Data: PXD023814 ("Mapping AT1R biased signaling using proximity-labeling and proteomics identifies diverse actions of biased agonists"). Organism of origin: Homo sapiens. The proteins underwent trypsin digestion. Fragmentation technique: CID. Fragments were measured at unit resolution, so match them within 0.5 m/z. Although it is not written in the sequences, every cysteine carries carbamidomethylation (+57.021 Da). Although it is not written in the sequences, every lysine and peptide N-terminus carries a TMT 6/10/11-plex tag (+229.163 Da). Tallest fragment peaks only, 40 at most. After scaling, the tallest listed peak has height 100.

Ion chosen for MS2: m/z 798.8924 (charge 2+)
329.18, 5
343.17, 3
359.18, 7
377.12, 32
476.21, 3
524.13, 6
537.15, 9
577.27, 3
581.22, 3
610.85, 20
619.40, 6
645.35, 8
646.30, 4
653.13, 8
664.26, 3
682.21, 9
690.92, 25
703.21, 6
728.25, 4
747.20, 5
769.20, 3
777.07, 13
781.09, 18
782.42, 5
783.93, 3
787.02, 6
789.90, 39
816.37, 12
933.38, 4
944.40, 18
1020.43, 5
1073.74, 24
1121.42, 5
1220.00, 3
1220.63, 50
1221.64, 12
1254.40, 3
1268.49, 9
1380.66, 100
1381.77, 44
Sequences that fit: {"IGSSELQEFCPT": 0.99}
Backbone bonds with an ion: 7 of 11 | Peptide ends: one end was not made by the enzyme
Assigned peaks: 1380.66 b(10) | 1220.63 b(9) | 1381.77 b(10) isotope | 789.90 prec-H2O 2+ | 377.12 y(3) | 1073.74 b(8) | 781.09 y(6) | 944.40 b(7) | 1221.64 b(9) isotope | 816.37 b(6) | 653.13 y(5) | 359.18 y(3)-H2O | 703.21 b(5) | 524.13 y(4) | 343.17 b(1) | 1254.40 y(11)